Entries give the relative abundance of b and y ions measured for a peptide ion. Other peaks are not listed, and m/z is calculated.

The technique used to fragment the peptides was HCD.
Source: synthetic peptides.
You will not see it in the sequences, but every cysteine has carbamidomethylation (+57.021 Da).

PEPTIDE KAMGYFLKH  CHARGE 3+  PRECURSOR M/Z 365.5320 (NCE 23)
895.45 (2) (y(7))
811.42 (3) (b(7))
764.41 (27) (y(6))
707.39 (4) (y(5))
698.33 (7) (b(6))
551.26 (39) (b(5))
544.32 (38) (y(4))
483.75 (100) (y(8)++)
470.26 (4) (b(8)++)
448.23 (52) (y(7)++)
397.26 (48) (y(3))
388.20 (25) (b(4))
382.71 (18) (y(6)++)
354.20 (10) (y(5)++)
331.18 (3) (b(3))
284.17 (18) (y(2))
272.67 (33) (y(4)++)
200.14 (2) (b(2))
199.13 (8) (y(3)++)
156.08 (71) (y(1))

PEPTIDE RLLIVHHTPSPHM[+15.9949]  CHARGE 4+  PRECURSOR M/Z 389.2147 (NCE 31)
822.36 (6) (y(7))
732.49 (33) (b(6))
685.30 (6) (y(6))
595.43 (10) (b(5))
584.25 (23) (y(5))
577.84 (2) (b(10)++)
529.75 (5) (y(9)++)
496.36 (40) (b(4))
487.20 (6) (y(4))
485.80 (20) (b(8)++)
480.21 (14) (y(8)++)
411.68 (4) (y(7)++)
400.16 (37) (y(3))
385.56 (2) (b(10)+++)
383.28 (100) (b(3))
366.75 (3) (b(6)++)
303.11 (27) (y(2))
292.63 (20) (y(5)++)
270.19 (40) (b(2))
200.59 (2) (y(3)++)
166.05 (47) (y(1))

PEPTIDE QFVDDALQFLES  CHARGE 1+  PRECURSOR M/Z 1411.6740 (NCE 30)
1177.59 (7) (b(10))
1064.50 (24) (b(9))
917.44 (39) (b(8))
789.38 (100) (b(7))
676.29 (80) (b(6))
623.30 (7) (y(5))
605.26 (37) (b(5))
495.24 (7) (y(4))
490.23 (26) (b(4))
375.20 (57) (b(3))
276.13 (80) (b(2))
235.09 (7) (y(2))

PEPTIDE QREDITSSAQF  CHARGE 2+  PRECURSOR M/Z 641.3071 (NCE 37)
1116.53 (8) (b(10))
988.47 (41) (b(9))
917.43 (46) (b(8))
830.40 (21) (b(7))
743.37 (28) (b(6))
642.32 (74) (b(5))
529.24 (100) (b(4))
414.21 (7) (b(3))
372.19 (37) (b(6)++)
294.14 (10) (y(2))
285.17 (8) (b(2))
166.09 (54) (y(1))

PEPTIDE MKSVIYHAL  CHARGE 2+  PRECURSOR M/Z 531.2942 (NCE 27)
930.54 (12) (y(8))
859.45 (8) (b(7))
802.45 (100) (y(7))
722.39 (5) (b(6))
715.41 (14) (y(6))
616.35 (17) (y(5))
559.33 (5) (b(5))
503.26 (20) (y(4))
465.77 (28) (y(8)++)
446.24 (5) (b(4))
430.23 (20) (b(7)++)
347.17 (9) (b(3))
340.20 (20) (y(3))
260.14 (37) (b(2))
203.14 (8) (y(2))
132.10 (3) (y(1))

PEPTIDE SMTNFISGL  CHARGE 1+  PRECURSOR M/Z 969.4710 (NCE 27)
838.38 (5) (b(8))
781.35 (8) (b(7))
694.32 (19) (b(6))
581.24 (100) (b(5))
536.31 (8) (y(5))
434.17 (20) (b(4))
389.24 (7) (y(4))
320.13 (6) (b(3))
276.16 (9) (y(3))
219.08 (8) (b(2))

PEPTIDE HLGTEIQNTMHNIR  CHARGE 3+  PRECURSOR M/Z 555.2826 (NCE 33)
1255.62 (2) (y(10))
1126.58 (9) (y(9))
1125.54 (2) (b(10))
1013.49 (35) (y(8))
994.50 (5) (b(9))
893.45 (8) (b(8))
885.44 (67) (y(7))
779.40 (24) (b(7))
771.39 (43) (y(6))
763.89 (19) (y(13)++)
745.36 (2) (b(13)++)
707.35 (48) (y(12)++)
688.82 (2) (b(12)++)
678.84 (7) (y(11)++)
670.35 (57) (y(5))
651.35 (45) (b(6))
631.80 (2) (b(11)++)
628.31 (8) (y(10)++)
563.79 (18) (y(9)++)
539.30 (81) (y(4))
538.26 (86) (b(5))
507.25 (8) (y(8)++)
497.75 (8) (b(9)++)
447.23 (5) (b(8)++)
443.22 (10) (y(7)++)
409.22 (6) (b(4))
402.25 (38) (y(3))
390.21 (4) (b(7)++)
386.20 (11) (y(6)++)
335.68 (9) (y(5)++)
326.18 (9) (b(6)++)
308.17 (5) (b(3))
288.20 (12) (y(2))
270.16 (24) (y(4)++)
269.63 (1) (b(5)++)
251.15 (100) (b(2))
175.12 (29) (y(1))